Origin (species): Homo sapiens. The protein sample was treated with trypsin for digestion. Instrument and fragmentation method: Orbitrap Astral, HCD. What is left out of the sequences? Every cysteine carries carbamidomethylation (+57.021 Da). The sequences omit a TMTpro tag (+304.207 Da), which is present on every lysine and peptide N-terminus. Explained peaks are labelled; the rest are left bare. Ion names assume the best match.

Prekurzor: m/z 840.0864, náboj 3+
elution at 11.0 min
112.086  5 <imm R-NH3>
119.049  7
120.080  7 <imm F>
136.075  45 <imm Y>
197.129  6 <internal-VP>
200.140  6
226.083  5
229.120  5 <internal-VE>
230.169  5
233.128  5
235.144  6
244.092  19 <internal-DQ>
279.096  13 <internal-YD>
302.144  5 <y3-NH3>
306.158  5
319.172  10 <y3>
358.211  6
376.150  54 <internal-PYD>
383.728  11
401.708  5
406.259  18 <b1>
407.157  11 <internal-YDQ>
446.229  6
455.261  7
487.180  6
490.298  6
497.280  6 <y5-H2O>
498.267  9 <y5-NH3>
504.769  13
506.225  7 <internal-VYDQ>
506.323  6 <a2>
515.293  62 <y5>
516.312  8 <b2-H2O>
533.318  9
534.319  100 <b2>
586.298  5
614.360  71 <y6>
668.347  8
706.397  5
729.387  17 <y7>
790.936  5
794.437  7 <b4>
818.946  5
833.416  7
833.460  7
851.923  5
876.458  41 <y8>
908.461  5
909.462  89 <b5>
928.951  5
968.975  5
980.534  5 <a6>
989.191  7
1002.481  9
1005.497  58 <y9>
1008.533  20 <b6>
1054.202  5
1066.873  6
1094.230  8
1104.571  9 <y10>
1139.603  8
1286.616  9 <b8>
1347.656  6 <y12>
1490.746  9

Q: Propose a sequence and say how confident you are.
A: TQPYDVYDQVEFDVPVGSR (99%)

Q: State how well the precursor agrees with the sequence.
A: The theoretical m/z is 840.0856, which gives an error of +1.0 ppm.